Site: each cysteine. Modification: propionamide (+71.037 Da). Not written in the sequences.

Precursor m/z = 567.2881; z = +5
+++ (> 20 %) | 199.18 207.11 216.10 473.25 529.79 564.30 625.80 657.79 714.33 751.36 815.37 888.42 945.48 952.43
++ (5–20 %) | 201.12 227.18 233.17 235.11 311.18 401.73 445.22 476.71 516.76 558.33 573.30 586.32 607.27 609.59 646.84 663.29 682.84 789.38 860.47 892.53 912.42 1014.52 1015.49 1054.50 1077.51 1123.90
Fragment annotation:
815.37 y6
952.43 y7 +H
476.71 y7++
607.27 y9++ +NF
657.79 y10++ +T
714.33 y11++ +I
945.48 b8
473.25 b8++
529.79 b9++ +I
573.30 b10++ +S
646.84 b11++ +F
751.36 y6-CH4SO
888.42 y7-CH4SO
625.80 y10-CH4SO++
564.30 b10-H2O++
199.18 internal LI-CO
201.12 internal IS
207.11 internal SF-CO
216.10 internal TN
227.18 internal LI
235.11 internal SF
Proposed sequence: RKPVEGYDISFLITNFHTEQM(ox)YK (strong, 90%)
Modifications: oxidation on M21 | Formula: C129H194N32O38S | Calculated mass: 2831.3953 Da | Precursor mass error: +3.1 ppm | Explained intensity: 67% | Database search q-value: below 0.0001 | Species: Homo sapiens | Residues whose order the peaks leave open: R1-D8, N15-F16, T18-K23

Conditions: Derived from Homo sapiens. The sample: material: primary hepatic stellate cells; treatment: recombinant His-tagged TSG-6; time: 2 h; extract: anti-His tag co-immunoprecipitation. The protein sample was treated with trypsin for digestion. Spectra were recorded on Orbitrap Fusion using HCD fragmentation.